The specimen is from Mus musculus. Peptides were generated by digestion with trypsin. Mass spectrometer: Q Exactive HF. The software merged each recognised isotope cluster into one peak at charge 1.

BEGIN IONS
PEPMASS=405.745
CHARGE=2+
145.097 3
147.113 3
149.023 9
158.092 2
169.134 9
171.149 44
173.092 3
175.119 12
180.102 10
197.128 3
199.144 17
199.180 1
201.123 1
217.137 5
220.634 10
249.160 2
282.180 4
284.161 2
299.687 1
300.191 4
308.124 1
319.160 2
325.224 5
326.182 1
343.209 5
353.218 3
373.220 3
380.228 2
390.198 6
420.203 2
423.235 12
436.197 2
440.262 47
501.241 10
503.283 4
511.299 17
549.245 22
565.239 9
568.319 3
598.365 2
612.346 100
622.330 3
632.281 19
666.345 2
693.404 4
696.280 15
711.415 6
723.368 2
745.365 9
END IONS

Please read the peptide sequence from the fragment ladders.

The precursor ion (m/z 405.745, charge 2+) has a neutral mass of 809.475 Da.

y series, C-terminal end first, starting from the mass of water plus a proton (19.018):
y1 175.119: +156.101 = R
y3 343.209: +168.090 = a mass that would fit A + P
y4 440.262: +97.053 = P
y5 511.299: +71.037 = A
y6 612.346: +101.047 = T
y7 711.415: +99.069 = V
From the final y ion to the whole peptide (MH+): 99.07 = V

Reading from the N-terminal end, the b series starts at a proton (1.007):
b2 199.144: +198.137 = possibly V + V
b3 300.191: +101.047 = T

Reading, N- to C-terminus: VVTAP[gap 168.090]R (unresolved stretches are given as masses).

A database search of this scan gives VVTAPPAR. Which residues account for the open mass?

PA weighs 168.090, for the gap of 168.090.
Total: 809.476 Da calculated, 809.475 Da from the precursor.

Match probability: 0.99
What each peak is: y6 = 612.346; y4 = 440.262; a2 = 171.149; y5 = 511.299; b2 = 199.144; y4-NH3 = 423.235; y1 = 175.119; y4 2+ = 220.634; y7 = 711.415; y3 = 343.209; b3 = 300.191; b3-H2O = 282.180; y7-H2O = 693.404; int. TA-CO = 145.097; b4-H2O = 353.218; int. TA = 173.092; y1-NH3 = 158.092; int. VT = 201.123; y3-NH3 = 326.182